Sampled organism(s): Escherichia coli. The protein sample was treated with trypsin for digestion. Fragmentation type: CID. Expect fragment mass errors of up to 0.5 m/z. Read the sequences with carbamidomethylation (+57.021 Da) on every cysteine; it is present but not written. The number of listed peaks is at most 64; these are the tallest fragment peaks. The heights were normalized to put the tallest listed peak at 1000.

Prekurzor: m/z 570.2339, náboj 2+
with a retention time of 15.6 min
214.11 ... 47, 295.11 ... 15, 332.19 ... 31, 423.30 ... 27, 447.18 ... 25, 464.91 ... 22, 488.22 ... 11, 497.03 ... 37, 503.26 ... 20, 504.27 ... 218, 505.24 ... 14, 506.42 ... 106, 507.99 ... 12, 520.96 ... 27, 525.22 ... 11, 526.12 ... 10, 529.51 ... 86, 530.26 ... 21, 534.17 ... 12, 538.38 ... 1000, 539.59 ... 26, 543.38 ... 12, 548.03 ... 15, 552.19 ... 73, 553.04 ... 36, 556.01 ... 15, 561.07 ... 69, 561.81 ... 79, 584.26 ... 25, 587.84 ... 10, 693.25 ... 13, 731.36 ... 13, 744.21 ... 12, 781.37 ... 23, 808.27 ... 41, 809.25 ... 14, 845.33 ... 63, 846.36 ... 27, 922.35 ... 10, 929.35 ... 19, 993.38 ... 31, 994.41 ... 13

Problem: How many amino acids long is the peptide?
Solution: A total of 9 residues.

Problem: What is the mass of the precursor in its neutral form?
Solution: First m/z − 1.00728, then × 2: 1138.453 Da.

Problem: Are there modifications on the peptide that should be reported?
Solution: Yes, specifically oxidation on M2 and oxidation on M4.

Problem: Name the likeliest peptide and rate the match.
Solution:
1) FM[Oxidation]NM[Oxidation]HDNAK, 99%

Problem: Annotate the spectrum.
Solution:
ion	m/z
y3	332.19
y7 2+	423.30
y4	447.18
y5	584.26
b5	693.25
b6	808.27
b6 isotope	809.25
y7	845.33
y7 isotope	846.36
b7	922.35
b8	993.38
b8 isotope	994.41